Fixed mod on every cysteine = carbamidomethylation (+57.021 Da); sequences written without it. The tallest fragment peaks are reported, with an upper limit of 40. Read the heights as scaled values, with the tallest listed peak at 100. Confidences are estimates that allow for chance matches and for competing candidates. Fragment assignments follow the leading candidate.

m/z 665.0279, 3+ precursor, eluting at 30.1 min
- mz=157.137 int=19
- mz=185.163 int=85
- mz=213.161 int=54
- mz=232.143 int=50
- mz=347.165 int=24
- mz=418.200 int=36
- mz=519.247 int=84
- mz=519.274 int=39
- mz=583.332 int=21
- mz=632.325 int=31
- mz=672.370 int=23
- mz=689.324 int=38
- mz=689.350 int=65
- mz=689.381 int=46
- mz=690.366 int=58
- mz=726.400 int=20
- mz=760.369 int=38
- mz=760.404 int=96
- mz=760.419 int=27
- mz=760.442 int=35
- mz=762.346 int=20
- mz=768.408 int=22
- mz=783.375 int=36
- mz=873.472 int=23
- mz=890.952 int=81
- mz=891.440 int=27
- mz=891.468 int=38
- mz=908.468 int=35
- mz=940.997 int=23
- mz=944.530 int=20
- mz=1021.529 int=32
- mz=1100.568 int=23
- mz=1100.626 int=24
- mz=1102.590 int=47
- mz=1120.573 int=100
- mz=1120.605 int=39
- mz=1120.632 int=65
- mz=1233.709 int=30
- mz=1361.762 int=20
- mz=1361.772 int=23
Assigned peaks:
y2	232.14
y3	347.17
y4	418.20
y5	519.25
y6	632.33
y7	689.35
y8	760.40
y9	873.47
y10	944.53
y12	1100.63
y15^2	726.40
y18^2	890.95
b2	213.16
b11	1120.61
b12	1233.71
b14	1361.76
b11-H2O	1102.59
b14-H2O^2	672.37
a2	185.16
y18^2 13C	891.44
y18^2 13C	891.47
Proposed peptide: IVTIDDHVGVAIAGLTADGR 99%
Calculated monoisotopic mass: 1992.0640 Da
Bonds covered: 12 of 19
Protein match: Proteasome subunit alpha type-1 (T265_07486, A0A074ZCG0)
Taxon: Opisthorchis viverrini
Precursor neutral mass: 1992.062 Da
Residues the ladder does not order: I1-V2, T3-D5, D6-V8, G9-V10, G19-R20

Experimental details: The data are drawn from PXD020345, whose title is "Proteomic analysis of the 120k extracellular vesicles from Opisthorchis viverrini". Sample source (organism): Opisthorchis viverrini. The study characterises the proteome of purified 120k extracellular vesicles secreted by adult Opisthorchis viverrini liver flukes. The vesicles were split by sequential extraction into surface peptides released by trypsin shaving, intravesicular cargo proteins and membrane proteins. Cargo and membrane proteins were each run on a gel and cut into five slices. Experimental condition: material: 120k extracellular vesicles from adult worm excretory/secretory products; medium: RPMI 1640 with 1% glucose; extract: intravesicular cargo proteins (sonication release); fraction: gel slice 4. Proteolysis was carried out with trypsin. Data were collected on TripleTOF 6600.